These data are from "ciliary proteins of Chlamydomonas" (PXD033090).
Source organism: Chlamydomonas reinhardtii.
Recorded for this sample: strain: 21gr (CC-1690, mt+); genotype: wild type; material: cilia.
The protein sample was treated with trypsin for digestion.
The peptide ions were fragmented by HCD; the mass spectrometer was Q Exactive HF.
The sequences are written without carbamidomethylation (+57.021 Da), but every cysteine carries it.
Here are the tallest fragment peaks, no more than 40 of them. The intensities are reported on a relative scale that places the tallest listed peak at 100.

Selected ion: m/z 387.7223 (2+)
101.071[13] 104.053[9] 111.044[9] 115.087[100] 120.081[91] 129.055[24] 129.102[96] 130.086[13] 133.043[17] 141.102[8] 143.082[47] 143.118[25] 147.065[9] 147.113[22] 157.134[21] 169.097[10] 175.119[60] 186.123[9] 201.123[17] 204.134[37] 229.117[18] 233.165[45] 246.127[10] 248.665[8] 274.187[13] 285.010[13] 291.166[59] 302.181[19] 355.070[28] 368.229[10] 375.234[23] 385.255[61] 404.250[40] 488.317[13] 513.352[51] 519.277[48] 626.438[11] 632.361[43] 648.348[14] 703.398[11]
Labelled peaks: 115.087 (a2); 129.102 (y1-H2O); 130.086 (y1-NH3); 143.082 (b2); 147.113 (y1); 186.123 (y2-H2O); 204.134 (y2); 291.166 (y3); 404.250 (y4); 519.277 (y5); 632.361 (y6); 703.398 (y7)
Potential peptides:
  AALDLSGK - 99%
Formula: C33H59N9O12 | Intensity explained: 45% | Precursor neutral mass: 773.430 Da | Order not fixed by the main ion series: none